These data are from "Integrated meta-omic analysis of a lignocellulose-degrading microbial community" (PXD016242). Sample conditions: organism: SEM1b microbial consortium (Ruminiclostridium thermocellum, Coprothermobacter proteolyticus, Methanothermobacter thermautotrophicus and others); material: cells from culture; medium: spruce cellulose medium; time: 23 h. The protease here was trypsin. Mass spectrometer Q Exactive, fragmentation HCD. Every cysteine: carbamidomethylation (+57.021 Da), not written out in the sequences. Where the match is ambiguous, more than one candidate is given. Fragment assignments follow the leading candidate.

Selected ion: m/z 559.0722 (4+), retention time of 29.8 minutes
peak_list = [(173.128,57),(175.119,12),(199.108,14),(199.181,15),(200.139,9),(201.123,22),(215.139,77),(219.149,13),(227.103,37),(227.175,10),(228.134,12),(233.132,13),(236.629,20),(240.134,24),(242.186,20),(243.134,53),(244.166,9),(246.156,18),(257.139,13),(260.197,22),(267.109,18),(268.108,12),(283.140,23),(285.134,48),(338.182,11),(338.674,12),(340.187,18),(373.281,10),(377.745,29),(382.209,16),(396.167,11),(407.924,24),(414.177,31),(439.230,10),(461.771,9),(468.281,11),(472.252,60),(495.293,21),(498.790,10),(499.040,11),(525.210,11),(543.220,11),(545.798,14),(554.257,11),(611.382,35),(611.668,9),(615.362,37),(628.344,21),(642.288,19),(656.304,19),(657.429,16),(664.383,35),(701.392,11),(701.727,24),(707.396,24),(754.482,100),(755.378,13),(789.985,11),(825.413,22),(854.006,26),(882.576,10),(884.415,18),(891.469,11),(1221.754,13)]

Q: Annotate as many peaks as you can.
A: {"199.108": "internal PE-CO", "199.181": "internal LI-CO", "200.139": "internal QV-CO", "215.139": "a(2)", "227.103": "internal PE", "227.175": "internal LI", "228.134": "internal QV", "242.186": "y(2)-H2O", "243.134": "b(2)", "257.139": "internal FH-CO", "260.197": "y(2)", "267.109": "internal HE", "283.140": "internal PGQ", "285.134": "internal FH", "340.187": "internal PEL", "373.281": "y(3)", "377.745": "y(7) 2+", "382.209": "internal PGQV", "396.167": "internal EFH-H2O", "407.924": "y(11) 3+", "414.177": "internal EFH", "461.771": "y(16) 4+", "468.281": "internal KPEL", "495.293": "internal PGQVL", "543.220": "internal EFHE", "611.382": "y(11) 2+", "615.362": "y(16) 3+", "656.304": "b(5)", "657.429": "y(6)", "664.383": "y(17) 3+", "707.396": "y(18) 3+", "754.482": "y(7)", "755.378": "b(6)", "854.006": "y(15) 2+", "882.576": "y(8)", "884.415": "b(7)", "1221.754": "y(11)"}

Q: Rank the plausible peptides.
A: IEFHEVEKPELKPGQVLIK, near certain, 99%